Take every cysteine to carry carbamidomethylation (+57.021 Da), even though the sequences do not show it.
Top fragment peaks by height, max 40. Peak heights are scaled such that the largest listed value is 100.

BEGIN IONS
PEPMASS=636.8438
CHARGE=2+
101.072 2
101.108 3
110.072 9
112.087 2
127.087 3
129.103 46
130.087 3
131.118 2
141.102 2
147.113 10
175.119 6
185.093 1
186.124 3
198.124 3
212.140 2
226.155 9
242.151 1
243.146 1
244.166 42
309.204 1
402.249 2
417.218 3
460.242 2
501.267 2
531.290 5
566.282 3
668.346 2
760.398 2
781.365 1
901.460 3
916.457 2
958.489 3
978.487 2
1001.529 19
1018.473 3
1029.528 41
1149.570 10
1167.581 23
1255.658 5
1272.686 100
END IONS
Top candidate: GKGNRPGYAGAPK, probability 0.99
Chemical formula: C55H89N19O16
Calculated monoisotopic mass: 1271.6735 Da
Mass error: -0.3 ppm
Explained intensity: 74%
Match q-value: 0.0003
Species: Mus musculus
Neutral mass: 1271.673 Da
Stretches of unproven order: G1-K2, N4-R5, P6-A9
Peak assignments: 101.108 imm(K); 112.087 imm(R-17); 129.103 y1-18; 130.087 y1-17; 147.113 y1; 186.124 b2; 226.155 y2-18; 243.146 b3; 244.166 y2; 760.398 y8; 901.460 b9; 958.489 b10; 1001.529 a11; 1029.528 b11; 1272.686 precursor

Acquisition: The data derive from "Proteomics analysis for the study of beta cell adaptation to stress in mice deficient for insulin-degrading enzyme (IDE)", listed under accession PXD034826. The sample was taken from Mus musculus. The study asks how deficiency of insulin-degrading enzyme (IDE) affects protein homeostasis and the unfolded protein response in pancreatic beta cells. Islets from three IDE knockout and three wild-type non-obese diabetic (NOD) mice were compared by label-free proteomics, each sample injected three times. The sample: strain: NOD; material: pancreatic islets. The peptides result from digestion with trypsin. For these measurements the instrument was timsTOF. Fragment m/z values are singly charged equivalents where a charge could be assigned, and as recorded otherwise.